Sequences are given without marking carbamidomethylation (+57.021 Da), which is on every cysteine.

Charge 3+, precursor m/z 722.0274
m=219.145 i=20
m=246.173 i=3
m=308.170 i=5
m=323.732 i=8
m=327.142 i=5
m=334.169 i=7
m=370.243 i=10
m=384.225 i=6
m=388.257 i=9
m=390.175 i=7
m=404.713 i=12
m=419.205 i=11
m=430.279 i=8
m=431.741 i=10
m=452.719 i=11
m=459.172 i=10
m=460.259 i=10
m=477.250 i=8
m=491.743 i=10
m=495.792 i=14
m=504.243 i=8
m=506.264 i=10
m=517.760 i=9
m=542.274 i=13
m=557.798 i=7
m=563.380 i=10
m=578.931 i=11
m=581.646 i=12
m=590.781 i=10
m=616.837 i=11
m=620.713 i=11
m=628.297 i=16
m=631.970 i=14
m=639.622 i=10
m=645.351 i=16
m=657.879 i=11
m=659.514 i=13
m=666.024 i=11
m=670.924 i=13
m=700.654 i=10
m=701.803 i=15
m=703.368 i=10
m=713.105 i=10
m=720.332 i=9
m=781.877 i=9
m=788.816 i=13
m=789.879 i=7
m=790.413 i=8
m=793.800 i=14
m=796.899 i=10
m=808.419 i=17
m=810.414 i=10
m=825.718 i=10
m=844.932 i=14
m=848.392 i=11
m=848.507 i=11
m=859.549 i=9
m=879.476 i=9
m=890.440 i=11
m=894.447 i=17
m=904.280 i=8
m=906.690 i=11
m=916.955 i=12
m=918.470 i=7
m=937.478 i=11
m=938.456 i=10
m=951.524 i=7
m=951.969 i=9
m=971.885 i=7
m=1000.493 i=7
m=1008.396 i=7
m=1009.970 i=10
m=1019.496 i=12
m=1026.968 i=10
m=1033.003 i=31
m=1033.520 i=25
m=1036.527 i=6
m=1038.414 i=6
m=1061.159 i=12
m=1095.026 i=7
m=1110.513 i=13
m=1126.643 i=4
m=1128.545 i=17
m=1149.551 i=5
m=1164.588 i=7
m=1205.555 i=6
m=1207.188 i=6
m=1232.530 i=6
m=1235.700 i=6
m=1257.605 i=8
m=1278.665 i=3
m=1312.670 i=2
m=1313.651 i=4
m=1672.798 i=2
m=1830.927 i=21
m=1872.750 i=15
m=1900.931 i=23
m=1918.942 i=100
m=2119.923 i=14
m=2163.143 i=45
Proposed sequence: VFSPDGHLFQVEYAQEAVK
ID confidence: 90%
Also possible: none
Chemical formula: C100H146N24O30 | Error: -1.5 ppm | Bonds covered: 5 of 18 | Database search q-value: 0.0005 | Measured neutral mass: 2163.060 Da | Order taken from the database: F2-F9, V11-E12, A14-K19
Identified fragments: 404.71 = y_7^2, 491.74 = b_9-H2O^2, 645.35 = y_6, 790.41 = y_7-H2O, 808.42 = y_7, 1000.49 = b_9, 1019.50 = y_9-NH3, 1033.00 = y_18^2, 1036.53 = y_9, 1128.55 = b_10, 1164.59 = y_10

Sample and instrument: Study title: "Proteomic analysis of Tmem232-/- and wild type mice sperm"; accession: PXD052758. Source organism: Mus musculus. Sample conditions: material: sperm from caudal epididymis; time: 8 weeks old; multiplexed genotypes: Tmem232 knockout and wild type. The peptides result from digestion with trypsin. Measurements were performed with timsTOF Pro as the instrument. These are deconvoluted peaks, so an ion of higher charge, the precursor included, can appear at its 1+ m/z.